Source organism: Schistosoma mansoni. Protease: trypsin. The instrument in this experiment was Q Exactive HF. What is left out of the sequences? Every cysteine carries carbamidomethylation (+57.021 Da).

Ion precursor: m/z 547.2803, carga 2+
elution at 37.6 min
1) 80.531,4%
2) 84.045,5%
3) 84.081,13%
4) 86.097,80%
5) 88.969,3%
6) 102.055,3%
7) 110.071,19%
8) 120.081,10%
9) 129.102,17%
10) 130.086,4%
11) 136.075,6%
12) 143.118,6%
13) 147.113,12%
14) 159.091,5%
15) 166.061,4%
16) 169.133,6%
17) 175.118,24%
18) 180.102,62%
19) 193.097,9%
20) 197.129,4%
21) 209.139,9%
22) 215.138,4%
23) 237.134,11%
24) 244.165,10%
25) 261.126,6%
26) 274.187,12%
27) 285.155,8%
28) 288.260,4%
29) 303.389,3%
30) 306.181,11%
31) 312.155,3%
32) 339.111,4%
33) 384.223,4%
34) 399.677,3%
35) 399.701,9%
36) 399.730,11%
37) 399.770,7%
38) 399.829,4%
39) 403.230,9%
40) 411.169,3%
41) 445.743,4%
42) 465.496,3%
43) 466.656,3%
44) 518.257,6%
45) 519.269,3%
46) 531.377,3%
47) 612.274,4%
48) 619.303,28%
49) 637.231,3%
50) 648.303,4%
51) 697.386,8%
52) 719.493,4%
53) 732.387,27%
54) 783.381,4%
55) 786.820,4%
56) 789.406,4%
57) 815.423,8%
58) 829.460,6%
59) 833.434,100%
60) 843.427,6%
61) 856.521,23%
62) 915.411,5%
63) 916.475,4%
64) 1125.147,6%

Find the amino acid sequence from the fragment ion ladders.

The precursor has m/z 547.2803 and charge 2+, which gives a neutral mass of 1092.546 Da.

The y series is read from the C-terminus and starts from water plus a proton (19.018):
y1 175.118: +156.100 = R
y2 274.187: +99.069 = V
y3 403.230: +129.043 = E
y4 518.257: +115.027 = D
y5 619.303: +101.046 = T
y6 732.387: +113.084 = L/I
y7 833.434: +101.047 = T
Spacing between the final y ion and MH+: 260.12 = a gap (could be L/I + M(+15.99), or P + Y, in either order)

The steps fix [gap 260.12]TLTDEVR, where a mass stands for residues that they leave open. L is written for L/I.

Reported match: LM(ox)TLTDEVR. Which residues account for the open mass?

Gap 260.12 -> LM(ox) (260.119)
Whole peptide: calculated 1092.549 Da, measured 1092.546.

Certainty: 99%
Identified fragments: imm. E-H2O = 84.045, imm. L/I = 86.097, imm. E = 102.055, y1 = 175.118, b2-CH4SO = 197.129, internal TL = 215.138, b2 = 261.126, y2 = 274.187, y3 = 403.230, y4 = 518.257, y5 = 619.303, y6 = 732.387, y7-H2O = 815.423, y7 = 833.434, y8-CH4SO = 916.475